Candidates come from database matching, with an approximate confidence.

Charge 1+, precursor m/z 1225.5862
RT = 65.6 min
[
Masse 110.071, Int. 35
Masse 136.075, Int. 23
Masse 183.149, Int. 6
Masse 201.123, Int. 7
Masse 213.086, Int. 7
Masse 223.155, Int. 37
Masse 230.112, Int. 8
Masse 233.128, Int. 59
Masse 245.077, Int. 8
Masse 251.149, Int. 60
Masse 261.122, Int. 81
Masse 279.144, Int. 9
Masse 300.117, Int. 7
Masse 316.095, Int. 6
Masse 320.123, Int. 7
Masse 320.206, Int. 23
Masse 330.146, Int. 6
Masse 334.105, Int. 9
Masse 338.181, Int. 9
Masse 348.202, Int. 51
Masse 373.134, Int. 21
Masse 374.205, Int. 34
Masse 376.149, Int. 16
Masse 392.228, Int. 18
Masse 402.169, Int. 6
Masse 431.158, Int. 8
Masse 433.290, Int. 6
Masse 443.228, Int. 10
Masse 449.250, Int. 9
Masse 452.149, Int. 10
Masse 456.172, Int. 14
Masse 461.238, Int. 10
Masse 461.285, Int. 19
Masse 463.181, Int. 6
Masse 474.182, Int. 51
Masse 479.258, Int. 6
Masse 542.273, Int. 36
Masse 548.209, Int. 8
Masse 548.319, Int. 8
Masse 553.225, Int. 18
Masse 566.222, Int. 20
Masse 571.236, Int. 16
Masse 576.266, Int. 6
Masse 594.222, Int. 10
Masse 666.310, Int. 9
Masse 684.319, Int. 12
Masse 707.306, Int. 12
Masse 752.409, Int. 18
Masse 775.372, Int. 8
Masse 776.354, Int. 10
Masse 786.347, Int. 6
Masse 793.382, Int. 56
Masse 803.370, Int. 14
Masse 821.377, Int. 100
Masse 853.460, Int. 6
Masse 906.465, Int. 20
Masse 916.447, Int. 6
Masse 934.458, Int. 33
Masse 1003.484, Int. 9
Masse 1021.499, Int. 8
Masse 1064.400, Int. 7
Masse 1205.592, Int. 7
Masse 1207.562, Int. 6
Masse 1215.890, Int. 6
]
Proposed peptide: DEQTPIHISW
Certainty: confident
Chemical formula: C55H80N14O18
Calculated mass: 1224.5775 Da
Error: +1.2 ppm
Share of listed intensity explained: 49%
Backbone bonds with an ion: 8 of 9
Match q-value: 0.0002
Protein: Cyclin-dependent kinase inhibitor 3 (CDKN3, Q16667)
Position in protein: 22-31
Observed mass: 1224.579 Da
Order not fixed by the main ion series: D1-E2
Fragment matches: 542.273 y4, 752.409 y6, 853.460 y7, 245.077 b2, 373.134 b3, 474.182 b4, 571.236 b5, 684.319 b6, 821.377 b7, 934.458 b8, 1021.499 b9, 553.225 b5-H2O, 666.310 b6-H2O, 803.370 b7-H2O, 916.447 b8-H2O, 1003.484 b9-H2O, 793.382 a7, 906.465 a8, 1207.562 precursor-H2O, 338.181 internal HIS, 348.202 internal PIH, 449.250 internal TPIH, 461.285 internal PIHI, 548.319 internal PIHIS, 110.071 immonium H

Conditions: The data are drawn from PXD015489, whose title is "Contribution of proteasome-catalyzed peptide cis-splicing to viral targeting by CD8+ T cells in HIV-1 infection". Taxonomy: Homo sapiens. The sample: strain: C8166; material: T cell line cells; treatment: HIV-1 IIIB infection; extract: HLA class I-bound peptides (W6/32 immunoprecipitation). The peptides were measured without protease digestion. Run on Orbitrap Fusion Lumos.